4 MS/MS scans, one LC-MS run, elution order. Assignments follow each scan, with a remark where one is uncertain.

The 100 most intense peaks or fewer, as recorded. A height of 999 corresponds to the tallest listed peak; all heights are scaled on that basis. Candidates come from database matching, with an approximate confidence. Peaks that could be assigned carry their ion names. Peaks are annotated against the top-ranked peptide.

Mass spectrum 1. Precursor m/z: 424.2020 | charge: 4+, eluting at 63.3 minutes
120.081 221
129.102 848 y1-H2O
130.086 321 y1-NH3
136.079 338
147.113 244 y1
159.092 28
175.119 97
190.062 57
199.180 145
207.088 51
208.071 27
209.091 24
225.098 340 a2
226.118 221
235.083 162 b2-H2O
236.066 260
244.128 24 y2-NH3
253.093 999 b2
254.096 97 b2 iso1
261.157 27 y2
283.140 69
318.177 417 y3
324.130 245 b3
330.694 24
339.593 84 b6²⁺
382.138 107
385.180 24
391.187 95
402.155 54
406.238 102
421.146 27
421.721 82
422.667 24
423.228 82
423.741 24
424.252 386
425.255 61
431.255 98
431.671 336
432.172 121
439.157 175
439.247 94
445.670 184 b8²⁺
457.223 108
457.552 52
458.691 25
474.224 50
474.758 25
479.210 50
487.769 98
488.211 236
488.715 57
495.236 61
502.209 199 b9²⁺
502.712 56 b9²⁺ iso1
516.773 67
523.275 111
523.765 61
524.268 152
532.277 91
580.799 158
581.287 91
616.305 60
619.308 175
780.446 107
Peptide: DHADSNIVIM[Oxidation]LIGNK with a calcium ion in place of two protons (+37.947 Da); the site is not settled
Match confidence: high
Competing matches: none close

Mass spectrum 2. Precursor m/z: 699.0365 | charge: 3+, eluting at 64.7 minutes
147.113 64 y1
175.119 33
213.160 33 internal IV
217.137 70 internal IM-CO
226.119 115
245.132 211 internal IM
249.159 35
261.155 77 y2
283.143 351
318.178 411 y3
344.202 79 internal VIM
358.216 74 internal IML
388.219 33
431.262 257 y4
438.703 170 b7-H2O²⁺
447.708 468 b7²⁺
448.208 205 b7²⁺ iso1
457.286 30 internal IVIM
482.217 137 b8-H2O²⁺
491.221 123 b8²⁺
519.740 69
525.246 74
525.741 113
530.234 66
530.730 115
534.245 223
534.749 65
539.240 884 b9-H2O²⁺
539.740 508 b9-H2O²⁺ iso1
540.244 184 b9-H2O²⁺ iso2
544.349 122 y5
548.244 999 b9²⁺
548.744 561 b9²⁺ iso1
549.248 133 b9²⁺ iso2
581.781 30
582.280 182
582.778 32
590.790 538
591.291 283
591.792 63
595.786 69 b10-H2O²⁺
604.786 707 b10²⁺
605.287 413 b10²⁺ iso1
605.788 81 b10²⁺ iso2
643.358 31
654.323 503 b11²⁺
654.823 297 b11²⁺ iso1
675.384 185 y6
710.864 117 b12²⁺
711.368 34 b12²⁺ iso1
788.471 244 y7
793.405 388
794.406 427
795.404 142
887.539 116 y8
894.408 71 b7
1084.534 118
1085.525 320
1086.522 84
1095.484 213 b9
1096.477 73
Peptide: ELRD[Carbamidomethyl]HADSNIVIMLIGNK
Match confidence: very low
Competing matches: ELRDHAD[Carbamidomethyl]SNIVIMLIGNK (very low); E[Carbamidomethyl]LRDHADSNIVIMLIGNK (very low); ELRDH[Carbamidomethyl]ADSNIVIMLIGNK (very low)

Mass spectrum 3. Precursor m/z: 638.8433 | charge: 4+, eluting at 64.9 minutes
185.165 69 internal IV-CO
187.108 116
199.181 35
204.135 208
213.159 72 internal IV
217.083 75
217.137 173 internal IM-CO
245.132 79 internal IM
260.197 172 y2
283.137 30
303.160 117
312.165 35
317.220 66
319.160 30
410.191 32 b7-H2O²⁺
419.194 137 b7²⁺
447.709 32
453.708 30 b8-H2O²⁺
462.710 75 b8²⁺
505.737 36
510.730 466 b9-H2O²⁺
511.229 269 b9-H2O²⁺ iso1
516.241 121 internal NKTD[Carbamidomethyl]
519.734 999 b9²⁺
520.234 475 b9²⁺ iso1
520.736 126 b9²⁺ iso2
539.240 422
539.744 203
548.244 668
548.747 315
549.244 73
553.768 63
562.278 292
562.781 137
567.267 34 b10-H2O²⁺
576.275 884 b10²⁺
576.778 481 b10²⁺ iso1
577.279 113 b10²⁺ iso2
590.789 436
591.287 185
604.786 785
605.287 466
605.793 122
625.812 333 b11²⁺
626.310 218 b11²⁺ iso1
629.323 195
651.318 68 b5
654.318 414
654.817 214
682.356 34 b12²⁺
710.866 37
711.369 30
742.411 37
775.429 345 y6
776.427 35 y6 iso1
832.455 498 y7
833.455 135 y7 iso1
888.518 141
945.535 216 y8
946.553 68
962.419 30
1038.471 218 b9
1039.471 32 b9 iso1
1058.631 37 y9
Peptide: ELRDHADSNIVIMLIGNKTD[Carbamidomethyl]LK
Match confidence: low
Competing matches: ELRDHADSNIVIMLIGNK[Carbamidomethyl]TDLK (very low); ELRDHADSNIVIMLIGNKTDLK[Carbamidomethyl] (very low)

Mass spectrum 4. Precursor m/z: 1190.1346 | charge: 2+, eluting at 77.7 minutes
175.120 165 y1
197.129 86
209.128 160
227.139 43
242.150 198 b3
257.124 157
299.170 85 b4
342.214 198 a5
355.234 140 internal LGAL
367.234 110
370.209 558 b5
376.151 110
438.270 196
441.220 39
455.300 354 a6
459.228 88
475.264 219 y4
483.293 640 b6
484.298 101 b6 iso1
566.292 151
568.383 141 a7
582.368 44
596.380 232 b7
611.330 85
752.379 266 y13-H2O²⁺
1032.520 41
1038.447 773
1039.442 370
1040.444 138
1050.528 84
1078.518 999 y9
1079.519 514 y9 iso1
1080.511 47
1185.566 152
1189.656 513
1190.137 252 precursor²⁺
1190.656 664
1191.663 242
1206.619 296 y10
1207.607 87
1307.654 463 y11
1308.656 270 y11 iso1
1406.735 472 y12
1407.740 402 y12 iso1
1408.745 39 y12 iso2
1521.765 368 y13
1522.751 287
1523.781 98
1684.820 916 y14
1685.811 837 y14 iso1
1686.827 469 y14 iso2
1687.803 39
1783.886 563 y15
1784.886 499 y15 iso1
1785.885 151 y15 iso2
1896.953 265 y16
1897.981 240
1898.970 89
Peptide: GALGALLVYDVTKPT[Formyl]TFENVSR
Match confidence: very low
Competing matches: GALGALLVYDVTKPTT[Formyl]FENVSR (very low); GALGALLVYDVTK[Formyl]PTTFENVSR (very low)

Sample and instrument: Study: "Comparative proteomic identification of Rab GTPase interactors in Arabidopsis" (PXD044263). In terms of species, the sample is from Arabidopsis thaliana. Conditions of this sample: strain: Col-0; material: roots; treatment: naphthyl acetic acid; dose: 5 µM; time: 3 days after treatment (17 days growth); medium: 0.3x Murashige and Skoog, 1% sucrose, liquid; extract: anti-GFP co-immunoprecipitation of crosslinked microsomes. The enzyme used for digestion was trypsin. Run on Q Exactive.